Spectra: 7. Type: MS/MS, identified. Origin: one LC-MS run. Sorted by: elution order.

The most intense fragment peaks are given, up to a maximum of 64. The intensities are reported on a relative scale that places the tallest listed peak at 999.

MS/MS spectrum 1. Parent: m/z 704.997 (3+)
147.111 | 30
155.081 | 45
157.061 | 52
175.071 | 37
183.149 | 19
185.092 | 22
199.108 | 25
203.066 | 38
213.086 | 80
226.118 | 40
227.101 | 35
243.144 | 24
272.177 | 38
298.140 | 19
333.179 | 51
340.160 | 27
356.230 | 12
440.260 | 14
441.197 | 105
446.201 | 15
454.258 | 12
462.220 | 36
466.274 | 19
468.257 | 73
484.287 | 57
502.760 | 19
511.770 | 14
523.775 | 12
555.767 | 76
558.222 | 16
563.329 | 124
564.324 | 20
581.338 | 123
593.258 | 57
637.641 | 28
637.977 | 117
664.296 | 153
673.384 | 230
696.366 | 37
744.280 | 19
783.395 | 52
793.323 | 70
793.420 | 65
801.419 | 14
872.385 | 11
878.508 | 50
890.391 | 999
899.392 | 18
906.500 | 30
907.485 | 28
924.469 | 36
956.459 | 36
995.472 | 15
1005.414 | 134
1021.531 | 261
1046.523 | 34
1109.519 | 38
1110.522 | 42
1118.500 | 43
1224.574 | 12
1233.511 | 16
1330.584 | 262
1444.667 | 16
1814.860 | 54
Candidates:
1) SDPGANKLPDIDPEAMEGEK - 0.99
Modifications: none; Molecular formula: C88H141N23O35S; Calculated monoisotopic mass: 2111.9681 Da; Residues whose order the peaks leave open: S1-D2, P3-L8, P13-E14, G18-E19
Peak labels:
147.111 | 30 y1
155.081 | 45 internal PG
157.061 | 52 ?
175.071 | 37 a2
183.149 | 19 ?
185.092 | 22 internal DP-CO
199.108 | 25 internal PE-CO
203.066 | 38 b2
213.086 | 80 internal DP
226.118 | 40 internal PGA
227.101 | 35 internal PE
243.144 | 24 internal NK
272.177 | 38 ?
298.140 | 19 internal PEA
333.179 | 51 y3
340.160 | 27 internal PGAN
356.230 | 12 internal NKL
440.260 | 14 ?
441.197 | 105 internal PDID
446.201 | 15 ?
454.258 | 12 ?
462.220 | 36 y4
466.274 | 19 ?
468.257 | 73 internal PGANK
484.287 | 57 ?
502.760 | 19 ?
511.770 | 14 ?
523.775 | 12 ?
555.767 | 76 ?
558.222 | 16 internal PEAME
563.329 | 124 ?
564.324 | 20 ?
581.338 | 123 internal PGANKL
593.258 | 57 y5
637.641 | 28 y18^3
637.977 | 117 ?
664.296 | 153 y6
673.384 | 230 ?
696.366 | 37 ?
744.280 | 19 ?
783.395 | 52 b8
793.323 | 70 ?
793.420 | 65 ?
801.419 | 14 ?
872.385 | 11 y8-H2O
878.508 | 50 ?
890.391 | 999 y8
899.392 | 18 ?
906.500 | 30 ?
907.485 | 28 ?
924.469 | 36 ?
956.459 | 36 ?
995.472 | 15 b10
1005.414 | 134 y9
1021.531 | 261 ?
1046.523 | 34 ?
1109.519 | 38 ?
1110.522 | 42 ?
1118.500 | 43 y10
1224.574 | 12 ?
1233.511 | 16 y11
1330.584 | 262 y12
1444.667 | 16 ?
1814.860 | 54 ?

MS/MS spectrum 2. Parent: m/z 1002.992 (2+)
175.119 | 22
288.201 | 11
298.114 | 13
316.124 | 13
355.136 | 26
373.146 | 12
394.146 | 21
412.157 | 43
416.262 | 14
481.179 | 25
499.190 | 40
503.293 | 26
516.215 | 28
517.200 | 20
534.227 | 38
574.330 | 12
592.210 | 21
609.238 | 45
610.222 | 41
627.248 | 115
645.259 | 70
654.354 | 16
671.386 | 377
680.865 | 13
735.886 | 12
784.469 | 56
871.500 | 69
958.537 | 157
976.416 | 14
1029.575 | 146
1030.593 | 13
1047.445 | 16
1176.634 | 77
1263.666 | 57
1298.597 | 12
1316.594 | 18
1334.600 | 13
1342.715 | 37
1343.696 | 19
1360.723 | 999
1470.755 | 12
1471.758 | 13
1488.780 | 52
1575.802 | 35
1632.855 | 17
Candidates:
1) SGGGGGGSQPSFASSLPASQLR - 0.99
Modifications: none; Molecular formula: C83H133N27O31; Calculated monoisotopic mass: 2003.9661 Da; Residues whose order the peaks leave open: S1-G5
Peak labels:
175.119 | 22 y1
288.201 | 11 y2
298.114 | 13 b5-H2O
316.124 | 13 b5
355.136 | 26 b6-H2O
373.146 | 12 b6
394.146 | 21 ?
412.157 | 43 b7-H2O
416.262 | 14 y3
481.179 | 25 ?
499.190 | 40 b8-H2O
503.293 | 26 y4
516.215 | 28 ?
517.200 | 20 b8
534.227 | 38 ?
574.330 | 12 y5
592.210 | 21 ?
609.238 | 45 ?
610.222 | 41 ?
627.248 | 115 b9-H2O
645.259 | 70 b9
654.354 | 16 y6-NH3
671.386 | 377 y6
680.865 | 13 y13^2
735.886 | 12 y14-H2O^2
784.469 | 56 y7
871.500 | 69 y8
958.537 | 157 y9
976.416 | 14 b12
1029.575 | 146 y10
1030.593 | 13 ?
1047.445 | 16 b13
1176.634 | 77 y11
1263.666 | 57 y12
1298.597 | 12 ?
1316.594 | 18 b16-H2O
1334.600 | 13 b16
1342.715 | 37 y13-H2O
1343.696 | 19 y13-NH3
1360.723 | 999 y13
1470.755 | 12 y14-H2O
1471.758 | 13 y14-NH3
1488.780 | 52 y14
1575.802 | 35 y15
1632.855 | 17 y16

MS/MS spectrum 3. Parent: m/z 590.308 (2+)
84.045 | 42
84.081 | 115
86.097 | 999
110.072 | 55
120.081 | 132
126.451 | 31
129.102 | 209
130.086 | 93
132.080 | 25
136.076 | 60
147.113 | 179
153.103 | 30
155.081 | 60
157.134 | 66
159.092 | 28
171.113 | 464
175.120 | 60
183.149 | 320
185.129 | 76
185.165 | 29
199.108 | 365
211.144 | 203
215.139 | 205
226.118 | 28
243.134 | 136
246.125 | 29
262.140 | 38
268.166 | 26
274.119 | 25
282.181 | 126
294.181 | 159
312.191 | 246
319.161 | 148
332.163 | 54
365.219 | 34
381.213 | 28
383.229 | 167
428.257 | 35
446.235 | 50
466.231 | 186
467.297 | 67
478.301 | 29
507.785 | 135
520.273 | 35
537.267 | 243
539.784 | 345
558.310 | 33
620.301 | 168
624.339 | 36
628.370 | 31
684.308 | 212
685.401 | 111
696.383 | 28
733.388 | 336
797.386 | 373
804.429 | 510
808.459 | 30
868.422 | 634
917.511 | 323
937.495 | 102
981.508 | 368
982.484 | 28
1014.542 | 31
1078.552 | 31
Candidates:
1) TPLALM(+15.99)AFGDK - 0.99
Modifications: oxidation on M6; Molecular formula: C53H86N12O16S; Calculated monoisotopic mass: 1178.6005 Da; Residues whose order the peaks leave open: none
Peak labels:
84.045 | 42 ?
84.081 | 115 immonium K-NH3
86.097 | 999 immonium L/I
110.072 | 55 ?
120.081 | 132 immonium F
126.451 | 31 ?
129.102 | 209 y1-H2O
130.086 | 93 y1-NH3
132.080 | 25 ?
136.076 | 60 ?
147.113 | 179 y1
153.103 | 30 ?
155.081 | 60 ?
157.134 | 66 internal LA-CO
159.092 | 28 ?
171.113 | 464 a2
175.120 | 60 ?
183.149 | 320 internal PL-CO
185.129 | 76 internal LA
185.165 | 29 ?
199.108 | 365 b2
211.144 | 203 internal PL
215.139 | 205 ?
226.118 | 28 ?
243.134 | 136 ?
246.125 | 29 ?
262.140 | 38 y2
268.166 | 26 ?
274.119 | 25 ?
282.181 | 126 internal PLA
294.181 | 159 b3-H2O
312.191 | 246 b3
319.161 | 148 y3
332.163 | 54 internal ALM(+15.99)
365.219 | 34 b4-H2O
381.213 | 28 ?
383.229 | 167 b4
428.257 | 35 ?
446.235 | 50 ?
466.231 | 186 y4
467.297 | 67 ?
478.301 | 29 b5-H2O
507.785 | 135 y10-CH4SO^2
520.273 | 35 ?
537.267 | 243 y5
539.784 | 345 y10^2
558.310 | 33 precursor-CH4SO^2
620.301 | 168 y6-CH4SO
624.339 | 36 ?
628.370 | 31 ?
684.308 | 212 y6
685.401 | 111 ?
696.383 | 28 ?
733.388 | 336 y7-CH4SO
797.386 | 373 y7
804.429 | 510 y8-CH4SO
808.459 | 30 ?
868.422 | 634 y8
917.511 | 323 y9-CH4SO
937.495 | 102 ?
981.508 | 368 y9
982.484 | 28 ?
1014.542 | 31 ?
1078.552 | 31 y10

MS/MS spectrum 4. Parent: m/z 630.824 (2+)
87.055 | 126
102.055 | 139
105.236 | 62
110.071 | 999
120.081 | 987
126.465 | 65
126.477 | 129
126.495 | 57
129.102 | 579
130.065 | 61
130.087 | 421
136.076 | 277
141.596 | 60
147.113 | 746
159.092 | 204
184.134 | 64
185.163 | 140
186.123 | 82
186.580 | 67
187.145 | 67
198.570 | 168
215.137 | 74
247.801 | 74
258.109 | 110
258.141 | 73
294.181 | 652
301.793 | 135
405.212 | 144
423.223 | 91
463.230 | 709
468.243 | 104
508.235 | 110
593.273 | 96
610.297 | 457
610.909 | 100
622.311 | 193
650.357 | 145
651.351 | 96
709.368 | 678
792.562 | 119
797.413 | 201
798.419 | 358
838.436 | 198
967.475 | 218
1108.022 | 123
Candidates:
1) KIEGSHWEFK - 0.90
Modifications: none; Molecular formula: C59H85N15O16; Calculated monoisotopic mass: 1259.6299 Da; Residues whose order the peaks leave open: K1-S5, H6-W7
Peak labels:
87.055 | 126 ?
102.055 | 139 immonium E
105.236 | 62 ?
110.071 | 999 immonium H
120.081 | 987 immonium F
126.465 | 65 ?
126.477 | 129 ?
126.495 | 57 ?
129.102 | 579 y1-H2O
130.065 | 61 ?
130.087 | 421 y1-NH3
136.076 | 277 ?
141.596 | 60 ?
147.113 | 746 y1
159.092 | 204 immonium W
184.134 | 64 ?
185.163 | 140 ?
186.123 | 82 ?
186.580 | 67 ?
187.145 | 67 ?
198.570 | 168 ?
215.137 | 74 ?
247.801 | 74 ?
258.109 | 110 ?
258.141 | 73 b5^2
294.181 | 652 y2
301.793 | 135 ?
405.212 | 144 y3-H2O
423.223 | 91 y3
463.230 | 709 ?
468.243 | 104 ?
508.235 | 110 ?
593.273 | 96 ?
610.297 | 457 ?
610.909 | 100 ?
622.311 | 193 precursor-NH3^2
650.357 | 145 ?
651.351 | 96 ?
709.368 | 678 ?
792.562 | 119 ?
797.413 | 201 ?
798.419 | 358 ?
838.436 | 198 b7
967.475 | 218 b8
1108.022 | 123 ?

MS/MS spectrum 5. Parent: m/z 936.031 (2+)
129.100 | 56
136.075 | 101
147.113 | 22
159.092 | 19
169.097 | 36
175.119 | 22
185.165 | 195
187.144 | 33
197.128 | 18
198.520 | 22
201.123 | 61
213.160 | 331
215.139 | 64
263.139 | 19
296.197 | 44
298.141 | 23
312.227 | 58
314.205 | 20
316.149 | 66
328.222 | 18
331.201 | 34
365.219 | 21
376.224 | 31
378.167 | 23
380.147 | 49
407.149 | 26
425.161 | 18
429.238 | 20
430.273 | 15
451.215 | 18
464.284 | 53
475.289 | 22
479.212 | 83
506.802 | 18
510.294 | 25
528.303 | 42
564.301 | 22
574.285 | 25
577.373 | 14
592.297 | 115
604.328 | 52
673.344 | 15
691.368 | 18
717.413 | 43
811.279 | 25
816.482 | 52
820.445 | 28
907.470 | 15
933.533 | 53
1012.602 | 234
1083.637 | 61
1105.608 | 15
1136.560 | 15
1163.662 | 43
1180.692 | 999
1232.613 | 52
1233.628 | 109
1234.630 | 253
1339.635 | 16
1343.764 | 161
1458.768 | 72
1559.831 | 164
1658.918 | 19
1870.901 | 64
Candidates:
1) VLVTDYPAPVVIENLTK - 0.99
Modifications: none; Molecular formula: C87H143N19O26; Calculated monoisotopic mass: 1870.0452 Da; Residues whose order the peaks leave open: V1-L2, P9-V10, N14-T16
Peak labels:
129.100 | 56 ?
136.075 | 101 immonium Y
147.113 | 22 y1
159.092 | 19 ?
169.097 | 36 internal PA
175.119 | 22 ?
185.165 | 195 a2
187.144 | 33 internal LT-CO
197.128 | 18 internal PV
198.520 | 22 ?
201.123 | 61 internal VT
213.160 | 331 b2
215.139 | 64 internal LT
263.139 | 19 ?
296.197 | 44 internal PVV
298.141 | 23 internal VTD-H2O
312.227 | 58 b3
314.205 | 20 internal LVT
316.149 | 66 internal VTD
328.222 | 18 ?
331.201 | 34 ?
365.219 | 21 internal PAPV
376.224 | 31 ?
378.167 | 23 ?
380.147 | 49 internal TDY
407.149 | 26 ?
425.161 | 18 ?
429.238 | 20 ?
430.273 | 15 ?
451.215 | 18 ?
464.284 | 53 internal PAPVV
475.289 | 22 y4
479.212 | 83 internal VTDY
506.802 | 18 y9^2
510.294 | 25 b5-H2O
528.303 | 42 b5
564.301 | 22 ?
574.285 | 25 ?
577.373 | 14 internal PAPVVI
592.297 | 115 ?
604.328 | 52 y5
673.344 | 15 b6-H2O
691.368 | 18 b6
717.413 | 43 y6
811.279 | 25 ?
816.482 | 52 y7
820.445 | 28 ?
907.470 | 15 ?
933.533 | 53 ?
1012.602 | 234 y9
1083.637 | 61 y10
1105.608 | 15 ?
1136.560 | 15 ?
1163.662 | 43 y11-NH3
1180.692 | 999 y11
1232.613 | 52 ?
1233.628 | 109 ?
1234.630 | 253 ?
1339.635 | 16 ?
1343.764 | 161 y12
1458.768 | 72 y13
1559.831 | 164 y14
1658.918 | 19 y15
1870.901 | 64 ?

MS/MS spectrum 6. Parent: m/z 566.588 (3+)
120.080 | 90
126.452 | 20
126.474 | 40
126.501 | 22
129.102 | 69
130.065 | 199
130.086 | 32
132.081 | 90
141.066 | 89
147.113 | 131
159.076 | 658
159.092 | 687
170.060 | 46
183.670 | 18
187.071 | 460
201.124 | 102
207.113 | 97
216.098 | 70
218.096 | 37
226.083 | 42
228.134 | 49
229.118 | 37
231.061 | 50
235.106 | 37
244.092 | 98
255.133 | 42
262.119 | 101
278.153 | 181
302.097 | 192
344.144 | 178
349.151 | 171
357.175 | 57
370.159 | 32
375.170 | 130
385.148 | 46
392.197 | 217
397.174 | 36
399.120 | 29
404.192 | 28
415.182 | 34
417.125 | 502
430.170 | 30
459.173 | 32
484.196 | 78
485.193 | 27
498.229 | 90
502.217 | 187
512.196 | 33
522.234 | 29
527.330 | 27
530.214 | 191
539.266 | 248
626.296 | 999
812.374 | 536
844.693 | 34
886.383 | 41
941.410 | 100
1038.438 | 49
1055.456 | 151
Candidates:
1) DADDILNEWSFNMK - 0.99
Modifications: none; Molecular formula: C74H108N18O26S; Calculated monoisotopic mass: 1696.7403 Da; Residues whose order the peaks leave open: D1-A2
Peak labels:
120.080 | 90 immonium F
126.452 | 20 ?
126.474 | 40 ?
126.501 | 22 ?
129.102 | 69 y1-H2O
130.065 | 199 ?
130.086 | 32 y1-NH3
132.081 | 90 ?
141.066 | 89 ?
147.113 | 131 y1
159.076 | 658 a2
159.092 | 687 immonium W
170.060 | 46 ?
183.670 | 18 ?
187.071 | 460 b2
201.124 | 102 internal DI-CO
207.113 | 97 internal SF-CO
216.098 | 70 internal NE-CO
218.096 | 37 ?
226.083 | 42 internal NE-H2O
228.134 | 49 internal LN
229.118 | 37 internal DI
231.061 | 50 internal DD
235.106 | 37 internal SF
244.092 | 98 internal NE
255.133 | 42 ?
262.119 | 101 internal FN
278.153 | 181 y2
302.097 | 192 b3
344.144 | 178 internal DDI
349.151 | 171 internal SFN
357.175 | 57 internal LNE
370.159 | 32 ?
375.170 | 130 y3-NH3
385.148 | 46 ?
392.197 | 217 y3
397.174 | 36 ?
399.120 | 29 b4-H2O
404.192 | 28 ?
415.182 | 34 internal ADDI
417.125 | 502 b4
430.170 | 30 internal NEW
459.173 | 32 ?
484.196 | 78 ?
485.193 | 27 ?
498.229 | 90 ?
502.217 | 187 a5
512.196 | 33 b5-H2O
522.234 | 29 y4-NH3
527.330 | 27 ?
530.214 | 191 b5
539.266 | 248 y4
626.296 | 999 y5
812.374 | 536 y6
844.693 | 34 ?
886.383 | 41 b8
941.410 | 100 y7
1038.438 | 49 y8-NH3
1055.456 | 151 y8

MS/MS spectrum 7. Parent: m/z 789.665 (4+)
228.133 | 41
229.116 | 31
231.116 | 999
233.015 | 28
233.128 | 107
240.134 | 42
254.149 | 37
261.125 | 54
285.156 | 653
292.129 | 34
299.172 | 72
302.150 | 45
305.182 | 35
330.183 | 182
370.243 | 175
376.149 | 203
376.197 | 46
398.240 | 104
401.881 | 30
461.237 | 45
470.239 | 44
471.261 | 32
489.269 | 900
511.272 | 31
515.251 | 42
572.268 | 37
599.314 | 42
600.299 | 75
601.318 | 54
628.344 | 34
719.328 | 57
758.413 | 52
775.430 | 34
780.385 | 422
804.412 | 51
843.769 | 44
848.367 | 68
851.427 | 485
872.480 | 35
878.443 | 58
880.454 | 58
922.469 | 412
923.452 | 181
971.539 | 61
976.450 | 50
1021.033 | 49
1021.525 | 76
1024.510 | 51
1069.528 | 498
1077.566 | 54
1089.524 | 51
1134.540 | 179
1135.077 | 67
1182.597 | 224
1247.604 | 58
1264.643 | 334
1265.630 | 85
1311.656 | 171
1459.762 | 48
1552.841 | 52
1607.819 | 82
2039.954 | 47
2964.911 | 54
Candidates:
1) VMVANLPYDLTEEKLKELFAAYQPSSAK - 0.90
Modifications: none; Molecular formula: C144H227N33O44S; Calculated monoisotopic mass: 3154.6260 Da; Residues whose order the peaks leave open: V1-M2, A4-L6, P7-K14, L15-K16, Y22-Q23, P24-S25, S26-K28
Peak labels:
228.133 | 41 internal NL
229.116 | 31 internal DL
231.116 | 999 b2
233.015 | 28 ?
233.128 | 107 internal PY-CO
240.134 | 42 ?
254.149 | 37 ?
261.125 | 54 internal PY
285.156 | 653 internal VAN
292.129 | 34 internal YQ
299.172 | 72 internal ANL
302.150 | 45 ?
305.182 | 35 y3
330.183 | 182 b3
370.243 | 175 ?
376.149 | 203 internal PYD
376.197 | 46 ?
398.240 | 104 internal VANL
401.881 | 30 ?
461.237 | 45 internal ELFA
470.239 | 44 ?
471.261 | 32 y5-H2O
489.269 | 900 y5
511.272 | 31 ?
515.251 | 42 ?
572.268 | 37 ?
599.314 | 42 y6-H2O
600.299 | 75 y6-NH3
601.318 | 54 ?
628.344 | 34 b6
719.328 | 57 internal PYDLTE
758.413 | 52 ?
775.430 | 34 ?
780.385 | 422 y7
804.412 | 51 ?
843.769 | 44 ?
848.367 | 68 ?
851.427 | 485 y8
872.480 | 35 ?
878.443 | 58 ?
880.454 | 58 ?
922.469 | 412 y9
923.452 | 181 ?
971.539 | 61 ?
976.450 | 50 ?
1021.033 | 49 ?
1021.525 | 76 ?
1024.510 | 51 ?
1069.528 | 498 y10
1077.566 | 54 ?
1089.524 | 51 ?
1134.540 | 179 ?
1135.077 | 67 ?
1182.597 | 224 y11
1247.604 | 58 ?
1264.643 | 334 y22^2
1265.630 | 85 ?
1311.656 | 171 y12
1459.762 | 48 ?
1552.841 | 52 y14
1607.819 | 82 ?
2039.954 | 47 ?
2964.911 | 54 ?

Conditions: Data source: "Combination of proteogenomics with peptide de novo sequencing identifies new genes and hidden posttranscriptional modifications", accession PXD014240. Sample: Sordaria macrospora. Mycelium ground in liquid nitrogen, buffer extraction, ethanol precipitation, trypsin or GluC digestion; fractionated peptides on Ultimate 3000 nanoLC with Q Exactive HF, or unfractionated on Orbitrap Fusion Lumos for label-free quantification and PRM; PEAKS searches. Conditions of this sample: strain: R19027 (wild type); genotype: wild type; genome: PRJNA391581; material: mycelium; time: 7 days; medium: BMM liquid medium; method: trypsin digestion, pH 8. The digesting enzyme was trypsin.